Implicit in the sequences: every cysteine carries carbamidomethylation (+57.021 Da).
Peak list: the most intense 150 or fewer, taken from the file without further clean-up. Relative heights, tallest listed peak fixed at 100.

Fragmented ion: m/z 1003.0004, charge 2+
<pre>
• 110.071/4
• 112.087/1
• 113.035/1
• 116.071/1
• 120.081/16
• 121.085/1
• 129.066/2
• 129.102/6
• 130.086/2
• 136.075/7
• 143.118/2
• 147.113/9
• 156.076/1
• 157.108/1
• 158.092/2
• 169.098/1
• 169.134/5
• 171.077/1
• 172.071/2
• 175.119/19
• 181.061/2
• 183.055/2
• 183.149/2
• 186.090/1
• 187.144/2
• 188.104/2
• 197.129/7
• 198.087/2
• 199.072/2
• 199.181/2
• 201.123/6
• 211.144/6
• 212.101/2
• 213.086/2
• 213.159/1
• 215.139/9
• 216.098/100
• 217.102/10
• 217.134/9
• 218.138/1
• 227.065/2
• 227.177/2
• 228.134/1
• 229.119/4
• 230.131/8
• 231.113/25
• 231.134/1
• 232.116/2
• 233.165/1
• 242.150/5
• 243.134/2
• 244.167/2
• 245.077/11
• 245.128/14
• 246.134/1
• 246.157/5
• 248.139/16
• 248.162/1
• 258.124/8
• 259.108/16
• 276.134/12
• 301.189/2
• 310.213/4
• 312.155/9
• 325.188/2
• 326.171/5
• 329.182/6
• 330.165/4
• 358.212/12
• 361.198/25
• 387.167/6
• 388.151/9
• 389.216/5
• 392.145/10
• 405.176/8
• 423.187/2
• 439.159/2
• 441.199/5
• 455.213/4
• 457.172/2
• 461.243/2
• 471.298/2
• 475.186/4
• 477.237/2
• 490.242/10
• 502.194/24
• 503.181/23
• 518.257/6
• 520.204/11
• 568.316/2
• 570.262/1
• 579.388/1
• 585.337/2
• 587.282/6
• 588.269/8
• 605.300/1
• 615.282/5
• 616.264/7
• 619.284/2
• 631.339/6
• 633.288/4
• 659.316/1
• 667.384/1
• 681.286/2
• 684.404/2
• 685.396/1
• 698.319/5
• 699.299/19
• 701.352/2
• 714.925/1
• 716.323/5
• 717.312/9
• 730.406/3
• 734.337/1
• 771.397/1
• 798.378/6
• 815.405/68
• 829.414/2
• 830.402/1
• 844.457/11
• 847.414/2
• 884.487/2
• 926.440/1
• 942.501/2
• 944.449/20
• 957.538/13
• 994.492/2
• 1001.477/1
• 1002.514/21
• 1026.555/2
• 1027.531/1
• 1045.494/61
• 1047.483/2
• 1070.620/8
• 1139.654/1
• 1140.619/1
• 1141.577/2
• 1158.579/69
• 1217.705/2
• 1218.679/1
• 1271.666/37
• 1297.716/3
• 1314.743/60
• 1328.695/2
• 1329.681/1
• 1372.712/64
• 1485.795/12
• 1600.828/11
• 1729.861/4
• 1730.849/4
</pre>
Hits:
* QFEDITLLTEPVEEWR - almost certain
Calculated mass: 2003.9840 Da | Intensity explained: 57% | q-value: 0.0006 | From protein: Deoxynucleoside kinase (LOC118278144, A0A2H1V7L8) | Position in protein: 55-70 | Measured neutral mass: 2003.986 Da | Residues the ladder does not order: Q1-F2, P11-V12
What each peak is:
- 175.119: y1
- 361.198: y2
- 490.242: y3
- 619.284: y4
- 815.405: y6
- 944.449: y7
- 1045.494: y8
- 1158.579: y9
- 1271.666: y10
- 1372.712: y11
- 1485.795: y12
- 1600.828: y13
- 1729.861: y14
- 276.134: b2
- 405.176: b3
- 520.204: b4
- 633.288: b5
- 734.337: b6
- 847.414: b7
- 157.108: y1-H2O
- 158.092: y1-NH3
- 798.378: y6-NH3
- 926.440: y7-H2O
- 258.124: b2-H2O
- 259.108: b2-NH3
- 387.167: b3-H2O
- 388.151: b3-NH3
- 502.194: b4-H2O
- 503.181: b4-NH3
- 615.282: b5-H2O
- 616.264: b5-NH3
- 716.323: b6-H2O
- 717.312: b6-NH3
- 829.414: b7-H2O
- 942.501: b8-H2O
- 248.139: a2
- 994.492: prec-NH3²⁺
- 169.134: int(PV-CO)
- 187.144: int(IT-CO)
- 197.129: int(PV)
- 199.181: int(LL-CO)
- 201.123: int(DI-CO)
- 215.139: int(IT)
- 227.065: int(ED-H2O)
- 227.177: int(LL)
- 229.119: int(DI)
- 245.077: int(ED)
- 312.155: int(DIT-H2O)
- 326.171: int(EPV)
- 330.165: int(DIT)
- 392.145: int(FED)
- 455.213: int(EPVE)
- 112.087: immonium R-NH3
- 120.081: immonium F
- 121.085: immonium F M+1

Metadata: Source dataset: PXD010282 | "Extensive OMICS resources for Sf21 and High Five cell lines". Species listed for the study: Spodoptera frugiperda and Trichoplusia ni. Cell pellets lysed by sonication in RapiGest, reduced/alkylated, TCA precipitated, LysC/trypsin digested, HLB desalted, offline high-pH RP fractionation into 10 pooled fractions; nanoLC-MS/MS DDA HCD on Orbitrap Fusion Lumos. Experimental condition: strain: Sf21; material: cells; extract: tryptic peptides, high pH reversed-phase prefractionated; method: MaxQuant Andromeda peak list, HCD FTMS. Proteins were subjected to digestion with trypsin. The software merged each recognised isotope cluster into one peak at charge 1.